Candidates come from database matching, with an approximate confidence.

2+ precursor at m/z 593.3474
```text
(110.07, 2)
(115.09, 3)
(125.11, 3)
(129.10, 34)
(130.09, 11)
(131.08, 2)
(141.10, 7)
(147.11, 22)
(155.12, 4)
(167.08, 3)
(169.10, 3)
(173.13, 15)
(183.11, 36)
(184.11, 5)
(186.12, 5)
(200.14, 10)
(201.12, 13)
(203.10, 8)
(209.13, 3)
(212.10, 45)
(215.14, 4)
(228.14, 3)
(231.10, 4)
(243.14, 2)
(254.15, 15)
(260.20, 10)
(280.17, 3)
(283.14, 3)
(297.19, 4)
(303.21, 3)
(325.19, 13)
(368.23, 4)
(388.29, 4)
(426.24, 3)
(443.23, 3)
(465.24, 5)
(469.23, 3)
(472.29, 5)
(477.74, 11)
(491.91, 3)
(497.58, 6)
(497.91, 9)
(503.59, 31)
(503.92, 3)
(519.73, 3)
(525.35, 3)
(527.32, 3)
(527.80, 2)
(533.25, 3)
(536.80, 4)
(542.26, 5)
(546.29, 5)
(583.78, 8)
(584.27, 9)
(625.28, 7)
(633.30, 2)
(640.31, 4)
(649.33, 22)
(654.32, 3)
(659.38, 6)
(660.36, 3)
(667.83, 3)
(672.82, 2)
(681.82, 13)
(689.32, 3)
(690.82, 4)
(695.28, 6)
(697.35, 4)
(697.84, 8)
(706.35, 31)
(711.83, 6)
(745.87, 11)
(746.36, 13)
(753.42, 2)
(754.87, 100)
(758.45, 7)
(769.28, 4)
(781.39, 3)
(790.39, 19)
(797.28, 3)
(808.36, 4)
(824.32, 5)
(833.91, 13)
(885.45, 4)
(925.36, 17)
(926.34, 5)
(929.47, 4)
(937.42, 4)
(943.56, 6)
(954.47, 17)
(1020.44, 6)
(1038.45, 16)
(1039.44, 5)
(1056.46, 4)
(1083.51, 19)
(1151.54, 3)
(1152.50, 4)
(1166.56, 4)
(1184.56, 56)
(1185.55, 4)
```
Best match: LEGKVIGADGVK
Conf.: more likely than not
Identified fragments: 129.10 [y1-H2O], 147.11 [y1], 130.09 [y1-NH3], 758.45 [y8], 659.38 [y7], 943.56 [y10], 546.29 [y6], 472.29 [y10^2], 215.14 [a2], 536.80 [y11^2], 527.32 [b5], 303.21 [y3], 527.80 [y11-H2O^2], 243.14 [b2]

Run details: The sample is from Acididesulfobacillus acetoxydans. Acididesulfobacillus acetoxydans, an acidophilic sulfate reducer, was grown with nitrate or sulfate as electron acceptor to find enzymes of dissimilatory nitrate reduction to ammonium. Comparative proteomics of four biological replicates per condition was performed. Experimental condition: strain: DSM 29876; material: cells; medium: anoxic basal medium with glycerol and yeast extract; time: mid-exponential phase; treatment: sulfate as electron acceptor (20 mM sulfate). Digestion was done with trypsin. For these measurements the instrument was Orbitrap Exploris 480 and fragmentation was done by HCD.